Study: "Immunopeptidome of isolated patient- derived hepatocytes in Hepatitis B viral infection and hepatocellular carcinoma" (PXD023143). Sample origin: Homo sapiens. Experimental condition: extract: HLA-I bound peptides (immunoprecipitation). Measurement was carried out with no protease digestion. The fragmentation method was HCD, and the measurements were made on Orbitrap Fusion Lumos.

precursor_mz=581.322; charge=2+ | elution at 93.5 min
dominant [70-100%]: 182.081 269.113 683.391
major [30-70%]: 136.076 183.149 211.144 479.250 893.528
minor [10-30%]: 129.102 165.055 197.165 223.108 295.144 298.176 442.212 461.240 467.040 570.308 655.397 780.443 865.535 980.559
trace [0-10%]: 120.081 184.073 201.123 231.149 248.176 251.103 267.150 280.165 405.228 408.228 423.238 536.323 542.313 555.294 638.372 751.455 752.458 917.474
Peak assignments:
mz,ion
182.081,y1 +Y
269.113,y2 +S
479.250,y4 +PL
423.238,b3 +KFF
570.308,b4 +F
683.391,b5 +I
780.443,b6 +P
893.528,b7 +L
980.559,b8 +S
251.103,y2-H2O
461.240,y4-H2O
405.228,b3-H2O
248.176,a2
542.313,a4
655.397,a5
865.535,a7
183.149,IP-CO internal
201.123,LS internal
211.144,IP internal
267.150,FF-CO internal
280.165,PLS-H2O internal
295.144,FF internal
298.176,PLS internal
408.228,FFI internal
442.212,FFF internal
555.294,FFFI internal
120.081,F immonium
136.076,Y immonium
Top candidate: KFFFIPLSY (prob. 99%)
Monoisotopic mass: 1160.6270 Da; Share of listed intensity explained: 83%; Bond coverage: 6 of 8; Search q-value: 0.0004; Taxon: Homo sapiens; Observed mass: 1160.629 Da